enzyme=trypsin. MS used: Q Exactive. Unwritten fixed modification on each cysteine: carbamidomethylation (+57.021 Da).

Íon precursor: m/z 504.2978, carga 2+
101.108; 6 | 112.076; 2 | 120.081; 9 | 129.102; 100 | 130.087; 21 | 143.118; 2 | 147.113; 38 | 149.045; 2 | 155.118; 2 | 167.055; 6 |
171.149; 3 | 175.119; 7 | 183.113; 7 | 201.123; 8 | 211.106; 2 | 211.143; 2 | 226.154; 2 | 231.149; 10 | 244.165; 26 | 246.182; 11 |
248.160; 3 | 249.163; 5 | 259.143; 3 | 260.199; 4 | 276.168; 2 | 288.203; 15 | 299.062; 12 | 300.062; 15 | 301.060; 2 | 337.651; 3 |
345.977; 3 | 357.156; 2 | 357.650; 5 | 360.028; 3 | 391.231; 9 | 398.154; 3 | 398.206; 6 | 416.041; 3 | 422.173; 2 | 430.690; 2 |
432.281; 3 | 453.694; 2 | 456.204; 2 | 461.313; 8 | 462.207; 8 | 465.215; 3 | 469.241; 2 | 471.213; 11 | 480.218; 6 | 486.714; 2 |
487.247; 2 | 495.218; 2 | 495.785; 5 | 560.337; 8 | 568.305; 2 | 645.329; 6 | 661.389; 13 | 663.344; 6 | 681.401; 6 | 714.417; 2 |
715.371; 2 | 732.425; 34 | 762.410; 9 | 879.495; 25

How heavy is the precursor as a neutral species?
Taking the proton mass 1.00728 off the m/z and then multiplying by 2 gives 1006.581 Da.

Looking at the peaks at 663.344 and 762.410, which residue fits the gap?
Spacing 99.066 -> valine (V), residue mass 99.068.

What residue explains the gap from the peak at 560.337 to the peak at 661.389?
A difference of 101.052 is observed; it matches threonine (T), residue mass 101.048.

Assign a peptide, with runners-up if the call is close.
KFATGASVVK
Assignment confidence: firm
Runners-up: -

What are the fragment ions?
a1 101.108, imm F 120.081, y1-H2O 129.102, y1-NH3 130.087, y1 147.113, y2 246.182, b2-NH3 259.143, b2 276.168, y4 432.281, precursor-NH3²⁺ 495.785, y6 560.337, b7-H2O 645.329, y7 661.389, b7 663.344, y8-H2O 714.417, y8 732.425, b8 762.410, y9 879.495